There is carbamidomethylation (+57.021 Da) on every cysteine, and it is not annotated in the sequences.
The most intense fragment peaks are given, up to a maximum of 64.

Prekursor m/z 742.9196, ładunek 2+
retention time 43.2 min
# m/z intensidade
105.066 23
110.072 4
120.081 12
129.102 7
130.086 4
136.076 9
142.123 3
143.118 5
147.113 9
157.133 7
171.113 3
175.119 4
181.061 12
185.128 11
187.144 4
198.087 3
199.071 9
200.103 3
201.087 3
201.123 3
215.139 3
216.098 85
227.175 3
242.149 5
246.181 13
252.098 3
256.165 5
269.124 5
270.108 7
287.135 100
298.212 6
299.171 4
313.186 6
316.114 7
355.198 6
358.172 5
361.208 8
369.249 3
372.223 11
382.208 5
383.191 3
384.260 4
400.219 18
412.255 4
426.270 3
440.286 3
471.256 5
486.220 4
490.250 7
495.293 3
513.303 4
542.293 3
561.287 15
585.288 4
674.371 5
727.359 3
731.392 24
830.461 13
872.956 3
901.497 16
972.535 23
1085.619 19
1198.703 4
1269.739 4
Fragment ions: 147.11: y1 +K, 246.18: y2 +V, 361.21: y3 +D, 490.25: y4 +E, 561.29: y5 +A, 674.37: y6 +I, 731.39: y7 +G, 830.46: y8 +V, 901.50: y9 +A, 972.54: y10 +A, 1085.62: y11 +L, 1198.70: y12 +I, 1269.74: y13 +A, 216.10: b2 +SQ, 287.14: b3 +A, 400.22: b4 +I, 513.30: b5 +L, 129.10: y1-H2O, 130.09: y1-NH3, 198.09: b2-H2O, 199.07: b2-NH3, 269.12: b3-H2O, 270.11: b3-NH3, 382.21: b4-H2O, 383.19: b4-NH3, 495.29: b5-H2O, 372.22: a4, 143.12: AV-CO internal, 157.13: AI-CO internal, 171.11: AV internal, 185.13: AI internal, 200.10: QA internal, 201.09: AE internal, 227.18: IL internal, 242.15: AAV internal, 256.17: LAA internal, 298.21: AIL internal, 299.17: AAVG internal, 313.19: QAI internal, 316.11: AED internal, 369.25: AILA internal, 426.27: QAIL internal
Hits:
#1 SQAILAAVGIAEDVK [near certain, 99%]
Chemical formula: C65H113N17O22
Error: +0.0 ppm
Backbone bonds with an ion: 13 of 14
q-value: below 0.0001
Precursor neutral mass: 1483.825 Da

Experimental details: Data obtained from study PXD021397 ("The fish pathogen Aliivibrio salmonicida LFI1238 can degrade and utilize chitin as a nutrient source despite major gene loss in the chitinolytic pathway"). The origin of the sample is Aliivibrio salmonicida LFI1238. The protein sample was treated with trypsin for digestion. The instrument was Q Exactive, and the fragmentation method was HCD.